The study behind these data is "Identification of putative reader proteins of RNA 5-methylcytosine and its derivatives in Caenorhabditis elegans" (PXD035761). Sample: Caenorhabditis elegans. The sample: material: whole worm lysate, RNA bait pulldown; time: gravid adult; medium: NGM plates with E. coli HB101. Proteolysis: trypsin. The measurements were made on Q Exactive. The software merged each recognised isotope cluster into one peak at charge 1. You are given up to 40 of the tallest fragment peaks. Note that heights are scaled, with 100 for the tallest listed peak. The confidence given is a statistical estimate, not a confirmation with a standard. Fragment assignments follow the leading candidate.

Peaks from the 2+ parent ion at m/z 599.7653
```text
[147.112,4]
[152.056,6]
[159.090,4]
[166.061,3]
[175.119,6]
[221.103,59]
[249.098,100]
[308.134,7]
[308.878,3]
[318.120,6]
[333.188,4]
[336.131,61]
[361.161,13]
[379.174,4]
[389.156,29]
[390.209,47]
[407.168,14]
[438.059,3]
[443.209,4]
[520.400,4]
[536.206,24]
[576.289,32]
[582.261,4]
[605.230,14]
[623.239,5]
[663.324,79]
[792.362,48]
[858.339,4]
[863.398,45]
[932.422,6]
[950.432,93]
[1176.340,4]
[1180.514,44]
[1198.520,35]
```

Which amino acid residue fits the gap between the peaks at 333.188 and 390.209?
The spacing comes out at 57.021. That corresponds to glycine (G), residue mass 57.021.

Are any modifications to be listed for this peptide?
Yes, as follows: cyclisation to pyroglutamate on the N-terminus.

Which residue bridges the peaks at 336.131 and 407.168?
A residue mass of 71.037, that of alanine (A), matches the observed gap of 71.037.

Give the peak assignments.
175.119 y1 +R, 333.188 y3 +TG, 390.209 y4 +G, 576.289 y5 +W, 663.324 y6 +S, 792.362 y7 +E, 863.398 y8 +A, 950.432 y9 +S, 249.098 b2 +(pyro)-QH, 336.131 b3 +S, 407.168 b4 +A, 536.206 b5 +E, 623.239 b6 +S, 932.422 y9-H2O, 318.120 b3-H2O, 389.156 b4-H2O, 605.230 b6-H2O, 221.103 a2, 308.134 a3, 379.174 a4, 1198.520 p, 159.090 immonium W

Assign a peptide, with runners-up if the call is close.
(pyro)-QHSAESWGTGR, 0.99

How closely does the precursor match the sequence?
Referenced to the computed m/z of 599.7654, the error is -0.2 ppm.

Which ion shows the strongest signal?
Ion b2 is the peak at m/z 249.098: the first 2 residues (QH), charge 1+.

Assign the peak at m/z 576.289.
m/z 576.289 is due to y5, that is, the last 5 residues (WGTGR), charge 1+.

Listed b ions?
b2, b3, b4, b5 and b6.